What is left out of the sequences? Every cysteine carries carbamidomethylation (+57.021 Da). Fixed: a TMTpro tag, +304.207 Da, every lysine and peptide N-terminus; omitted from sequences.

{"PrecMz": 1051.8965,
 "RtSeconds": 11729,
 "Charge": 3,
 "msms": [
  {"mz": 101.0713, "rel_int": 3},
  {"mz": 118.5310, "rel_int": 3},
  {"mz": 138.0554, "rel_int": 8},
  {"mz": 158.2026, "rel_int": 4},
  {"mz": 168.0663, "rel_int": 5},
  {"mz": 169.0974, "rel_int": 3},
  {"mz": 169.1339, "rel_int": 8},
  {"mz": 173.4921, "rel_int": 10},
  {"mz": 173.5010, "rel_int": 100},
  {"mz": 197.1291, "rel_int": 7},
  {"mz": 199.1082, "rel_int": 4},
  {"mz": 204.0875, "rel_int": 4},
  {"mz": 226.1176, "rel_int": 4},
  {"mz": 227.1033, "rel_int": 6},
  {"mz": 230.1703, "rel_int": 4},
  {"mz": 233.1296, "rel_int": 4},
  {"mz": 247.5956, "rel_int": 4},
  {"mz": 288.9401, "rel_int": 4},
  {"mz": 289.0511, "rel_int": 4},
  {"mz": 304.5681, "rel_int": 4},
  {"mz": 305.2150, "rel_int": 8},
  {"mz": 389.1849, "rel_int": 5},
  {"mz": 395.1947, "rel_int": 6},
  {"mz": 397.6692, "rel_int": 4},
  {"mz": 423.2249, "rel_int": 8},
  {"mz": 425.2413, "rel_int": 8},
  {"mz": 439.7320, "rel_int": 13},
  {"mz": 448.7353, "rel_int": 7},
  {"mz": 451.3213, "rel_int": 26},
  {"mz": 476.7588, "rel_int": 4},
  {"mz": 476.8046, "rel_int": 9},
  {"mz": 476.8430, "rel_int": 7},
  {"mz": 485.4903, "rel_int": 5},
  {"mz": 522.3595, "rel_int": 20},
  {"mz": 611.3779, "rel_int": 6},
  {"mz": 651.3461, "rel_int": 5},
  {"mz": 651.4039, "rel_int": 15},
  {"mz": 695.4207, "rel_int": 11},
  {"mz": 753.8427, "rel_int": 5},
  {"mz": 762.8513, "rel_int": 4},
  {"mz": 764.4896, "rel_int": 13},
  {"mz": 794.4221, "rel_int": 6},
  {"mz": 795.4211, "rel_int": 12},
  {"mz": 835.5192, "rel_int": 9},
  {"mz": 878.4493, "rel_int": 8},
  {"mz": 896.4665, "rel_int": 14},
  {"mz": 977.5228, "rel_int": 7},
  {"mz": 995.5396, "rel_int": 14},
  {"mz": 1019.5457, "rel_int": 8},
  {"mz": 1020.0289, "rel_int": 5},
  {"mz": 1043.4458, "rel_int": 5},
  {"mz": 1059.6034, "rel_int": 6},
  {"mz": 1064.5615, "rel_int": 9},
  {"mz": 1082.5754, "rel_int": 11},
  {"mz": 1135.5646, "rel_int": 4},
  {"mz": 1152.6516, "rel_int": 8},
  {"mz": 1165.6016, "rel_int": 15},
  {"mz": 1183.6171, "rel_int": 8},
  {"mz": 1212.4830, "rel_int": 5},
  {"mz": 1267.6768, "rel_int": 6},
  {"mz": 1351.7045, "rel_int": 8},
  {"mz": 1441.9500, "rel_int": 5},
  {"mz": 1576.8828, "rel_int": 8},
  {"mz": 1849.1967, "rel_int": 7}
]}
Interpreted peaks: 451.3213: y1, 522.3595: y2, 651.4039: y3, 764.4896: y4, 835.5192: y5, 1152.6516: y8, 1267.6768: y9, 1576.8828: y12, 795.4211: b5, 896.4665: b6, 995.5396: b7, 1082.5754: b8, 1183.6171: b9, 1351.7045: b11, 878.4493: b6-H2O, 977.5228: b7-H2O, 1064.5615: b8-H2O, 1165.6016: b9-H2O, 395.1947: internal PAPE, 423.2249: internal PEPV, 425.2413: internal PVID, 101.0713: imm. Q, 305.2150: intact tag
Assignment: SSTSQTVSTPAPEPVIDSTEAIEAK - firm, 99%
Modifications: only the fixed ones
Theoretical neutral mass: 3152.6586 Da
Error: +2.9 ppm
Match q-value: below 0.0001
Protein: Nucleoprotein TPR (Tpr, F6ZDS4)
Position in protein: 719-743
Organism: Mus musculus
Neutral mass: 3152.668 Da
Order taken from the database: S1-Q5, P10-A11, P12-E13, P14-I16, S18-E20

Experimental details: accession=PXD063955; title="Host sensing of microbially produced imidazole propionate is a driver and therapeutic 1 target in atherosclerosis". The sample was sourced from Mus musculus. The digesting enzyme was trypsin. Precursors were fragmented using HCD; instrument: Orbitrap Fusion.